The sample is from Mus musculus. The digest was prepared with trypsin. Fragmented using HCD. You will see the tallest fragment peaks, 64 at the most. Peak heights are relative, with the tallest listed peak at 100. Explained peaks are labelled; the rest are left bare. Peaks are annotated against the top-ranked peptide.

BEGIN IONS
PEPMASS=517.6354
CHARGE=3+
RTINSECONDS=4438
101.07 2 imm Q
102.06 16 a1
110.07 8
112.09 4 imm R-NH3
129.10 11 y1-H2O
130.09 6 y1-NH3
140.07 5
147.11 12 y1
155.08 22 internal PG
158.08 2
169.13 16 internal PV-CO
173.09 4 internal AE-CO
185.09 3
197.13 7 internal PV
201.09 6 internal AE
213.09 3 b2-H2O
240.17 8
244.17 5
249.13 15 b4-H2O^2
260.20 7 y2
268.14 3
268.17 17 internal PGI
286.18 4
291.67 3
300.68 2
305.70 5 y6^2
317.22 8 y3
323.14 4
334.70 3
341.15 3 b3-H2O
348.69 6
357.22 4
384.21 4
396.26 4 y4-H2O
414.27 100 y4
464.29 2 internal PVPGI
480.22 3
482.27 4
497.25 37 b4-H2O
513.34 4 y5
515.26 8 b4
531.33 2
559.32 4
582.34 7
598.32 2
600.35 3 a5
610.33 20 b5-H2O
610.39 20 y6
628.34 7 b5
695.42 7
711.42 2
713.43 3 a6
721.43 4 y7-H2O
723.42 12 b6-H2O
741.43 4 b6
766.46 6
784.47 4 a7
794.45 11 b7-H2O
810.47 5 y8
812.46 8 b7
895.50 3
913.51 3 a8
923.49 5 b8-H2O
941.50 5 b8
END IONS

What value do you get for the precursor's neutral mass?
A neutral mass of 1549.884 Da follows from (m/z − 1.00728) × 3.

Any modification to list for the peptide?
No modifications to list.

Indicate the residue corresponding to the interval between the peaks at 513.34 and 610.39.
Gap 97.05: proline (P), residue mass 97.05.

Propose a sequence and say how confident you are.
#1 ETQRLLAEPVPGIK | 0.99

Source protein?
Ubiquitin-conjugating enzyme E2 N (Ube2n, P61089), residues 11 to 24.

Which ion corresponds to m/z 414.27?
The identity of the m/z 414.27 peak is y4: the last 4 residues (PGIK), charge 1+.

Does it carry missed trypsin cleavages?
n = 1; after R4.

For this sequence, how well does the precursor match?
The m/z calculates to 517.6349, so the error is +1.0 ppm.